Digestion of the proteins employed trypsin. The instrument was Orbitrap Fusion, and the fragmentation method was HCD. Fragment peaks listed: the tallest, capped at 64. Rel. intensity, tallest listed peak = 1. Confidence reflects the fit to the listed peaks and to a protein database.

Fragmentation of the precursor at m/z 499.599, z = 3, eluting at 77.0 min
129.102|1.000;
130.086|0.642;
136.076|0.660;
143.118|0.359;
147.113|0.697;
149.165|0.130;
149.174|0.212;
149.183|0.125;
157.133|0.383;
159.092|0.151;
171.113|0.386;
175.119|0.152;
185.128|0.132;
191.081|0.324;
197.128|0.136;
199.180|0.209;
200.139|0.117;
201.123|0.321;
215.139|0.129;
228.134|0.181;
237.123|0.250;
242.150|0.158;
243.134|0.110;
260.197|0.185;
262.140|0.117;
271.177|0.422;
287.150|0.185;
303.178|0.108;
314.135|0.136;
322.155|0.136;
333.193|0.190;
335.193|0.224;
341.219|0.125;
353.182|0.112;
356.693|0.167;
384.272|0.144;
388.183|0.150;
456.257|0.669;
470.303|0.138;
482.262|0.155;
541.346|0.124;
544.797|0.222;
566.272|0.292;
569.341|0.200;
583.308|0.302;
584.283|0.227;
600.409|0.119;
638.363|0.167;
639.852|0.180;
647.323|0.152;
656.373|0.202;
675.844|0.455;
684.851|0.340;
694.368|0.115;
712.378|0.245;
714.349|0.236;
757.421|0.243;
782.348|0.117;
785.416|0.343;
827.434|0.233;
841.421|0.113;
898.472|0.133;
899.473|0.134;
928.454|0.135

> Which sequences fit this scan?
ALRDLSEFRFDK
Probability: 99%

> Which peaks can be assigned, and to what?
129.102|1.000 y(1)-H2O;
130.086|0.642 y(1)-NH3;
136.076|0.660 none;
143.118|0.359 none;
147.113|0.697 y(1);
149.165|0.130 none;
149.174|0.212 none;
149.183|0.125 none;
157.133|0.383 a(2);
159.092|0.151 none;
171.113|0.386 none;
175.119|0.152 none;
185.128|0.132 b(2);
191.081|0.324 none;
197.128|0.136 none;
199.180|0.209 none;
200.139|0.117 none;
201.123|0.321 none;
215.139|0.129 none;
228.134|0.181 none;
237.123|0.250 none;
242.150|0.158 none;
243.134|0.110 none;
260.197|0.185 none;
262.140|0.117 y(2);
271.177|0.422 none;
287.150|0.185 none;
303.178|0.108 none;
314.135|0.136 none;
322.155|0.136 none;
333.193|0.190 none;
335.193|0.224 none;
341.219|0.125 none;
353.182|0.112 none;
356.693|0.167 y(5)^2+;
384.272|0.144 none;
388.183|0.150 none;
456.257|0.669 b(4);
470.303|0.138 none;
482.262|0.155 none;
541.346|0.124 a(5);
544.797|0.222 b(9)^2+;
566.272|0.292 int. FRFD;
569.341|0.200 b(5);
583.308|0.302 none;
584.283|0.227 none;
600.409|0.119 none;
638.363|0.167 b(6)-H2O;
639.852|0.180 none;
647.323|0.152 none;
656.373|0.202 b(6);
675.844|0.455 b(11)^2+;
684.851|0.340 none;
694.368|0.115 y(5)-H2O;
712.378|0.245 y(5);
714.349|0.236 none;
757.421|0.243 a(7);
782.348|0.117 none;
785.416|0.343 b(7);
827.434|0.233 none;
841.421|0.113 y(6);
898.472|0.133 none;
899.473|0.134 none;
928.454|0.135 y(7)

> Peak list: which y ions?
y1, y2, y5, y6 and y7.

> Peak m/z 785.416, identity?
m/z 785.416, ion b(7), the first 7 residues (ALRDLSE), charge 1+.